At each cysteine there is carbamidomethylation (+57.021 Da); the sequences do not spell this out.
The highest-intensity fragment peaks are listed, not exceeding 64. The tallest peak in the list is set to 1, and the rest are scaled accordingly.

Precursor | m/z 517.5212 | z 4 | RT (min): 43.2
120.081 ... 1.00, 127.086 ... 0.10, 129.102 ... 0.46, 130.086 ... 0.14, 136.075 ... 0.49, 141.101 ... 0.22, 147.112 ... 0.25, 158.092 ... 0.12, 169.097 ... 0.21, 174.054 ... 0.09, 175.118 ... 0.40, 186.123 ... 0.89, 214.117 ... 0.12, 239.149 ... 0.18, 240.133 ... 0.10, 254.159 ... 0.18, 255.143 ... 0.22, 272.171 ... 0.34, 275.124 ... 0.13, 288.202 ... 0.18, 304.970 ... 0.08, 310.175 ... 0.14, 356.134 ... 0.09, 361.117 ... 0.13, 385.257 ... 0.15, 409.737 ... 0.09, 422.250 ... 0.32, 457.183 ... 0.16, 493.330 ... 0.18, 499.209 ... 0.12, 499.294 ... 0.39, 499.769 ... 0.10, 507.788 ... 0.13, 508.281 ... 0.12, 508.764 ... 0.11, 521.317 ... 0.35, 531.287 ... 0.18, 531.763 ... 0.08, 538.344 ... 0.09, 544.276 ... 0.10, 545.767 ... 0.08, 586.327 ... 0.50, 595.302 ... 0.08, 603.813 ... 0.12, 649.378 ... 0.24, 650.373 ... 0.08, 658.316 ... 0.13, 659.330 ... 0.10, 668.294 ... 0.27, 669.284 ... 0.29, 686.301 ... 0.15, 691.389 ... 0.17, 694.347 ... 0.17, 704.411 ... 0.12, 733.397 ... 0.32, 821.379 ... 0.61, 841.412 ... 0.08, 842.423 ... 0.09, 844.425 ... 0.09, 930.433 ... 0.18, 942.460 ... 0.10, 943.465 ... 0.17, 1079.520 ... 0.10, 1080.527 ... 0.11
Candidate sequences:
- QKENADPRPAVQFSNLPR [good, 90%]
PTMs: none
Formula: C89H143N29O28
Precursor error: -4.9 ppm
Matched intensity: 47%
Measured neutral mass: 2066.056 Da
Annotation:
  120.081 b2-H2O²⁺
  586.327 y5
  175.118 y1
  499.294 y4
  521.317 internal PRPAV
  272.171 y2
  733.397 y6
  422.250 internal PRPA
  669.284 b6-NH3
  668.294 b6-H2O
  649.378 internal PRPAVQ
  255.143 y2-NH3
  239.149 b2-H2O
  254.159 y2-H2O
  691.389 y12²⁺
  385.257 y3
  686.301 b6
  658.316 a6
  158.092 y1-NH3
  603.813 b11²⁺
  240.133 b2-NH3
  659.330 b12-NH3²⁺
  844.425 y7-NH3
  595.302 b11-NH3²⁺
  545.767 b10-NH3²⁺

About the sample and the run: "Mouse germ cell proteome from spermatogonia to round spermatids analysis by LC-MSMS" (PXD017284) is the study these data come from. Derived from Mus musculus. Recorded for this sample: material: male germ cells; fraction: fraction 4. The digestion used trypsin. Instrument: Q Exactive HF, HCD.